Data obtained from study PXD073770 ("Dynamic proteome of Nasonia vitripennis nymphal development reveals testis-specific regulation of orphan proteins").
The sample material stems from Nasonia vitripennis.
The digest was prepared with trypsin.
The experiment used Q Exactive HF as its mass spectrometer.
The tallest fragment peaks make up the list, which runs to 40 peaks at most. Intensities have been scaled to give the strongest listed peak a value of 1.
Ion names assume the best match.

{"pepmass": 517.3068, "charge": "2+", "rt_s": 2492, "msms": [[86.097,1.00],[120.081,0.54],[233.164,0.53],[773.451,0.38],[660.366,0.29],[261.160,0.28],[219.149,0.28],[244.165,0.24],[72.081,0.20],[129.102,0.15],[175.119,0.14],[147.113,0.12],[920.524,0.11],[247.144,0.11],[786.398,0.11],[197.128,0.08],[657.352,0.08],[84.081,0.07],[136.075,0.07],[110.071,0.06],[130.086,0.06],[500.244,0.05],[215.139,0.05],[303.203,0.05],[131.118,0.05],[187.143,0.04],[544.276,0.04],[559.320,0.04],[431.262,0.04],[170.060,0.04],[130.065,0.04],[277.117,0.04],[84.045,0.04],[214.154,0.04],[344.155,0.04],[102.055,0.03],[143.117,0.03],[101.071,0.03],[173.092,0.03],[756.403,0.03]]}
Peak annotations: 72.081 Imm-V, 84.045 Imm-Q-NH3, 84.081 Imm-K-NH3, 86.097 Imm-L/I, 101.071 Imm-Q, 120.081 Imm-F, 129.102 y1-H2O+, 130.086 y1-NH3+, 147.113 y1+, 187.143 IT-CO internal, 197.128 IT-H2O internal, 215.139 IT internal, 233.164 a2+, 261.160 b2+, 303.203 y3+, 431.262 y4+, 559.320 y5+, 660.366 y6+, 773.451 y7+, 920.524 y8+
Likeliest peptide: IFITQQGVK
Probability: 99%
Modifications: none
Formula: C48H80N12O13
Backbone bonds with an ion: 7 of 8
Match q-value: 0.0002
Protein: MHD domain-containing protein (100114041, A0A7M7QWJ2)
Measured neutral mass: 1032.599 Da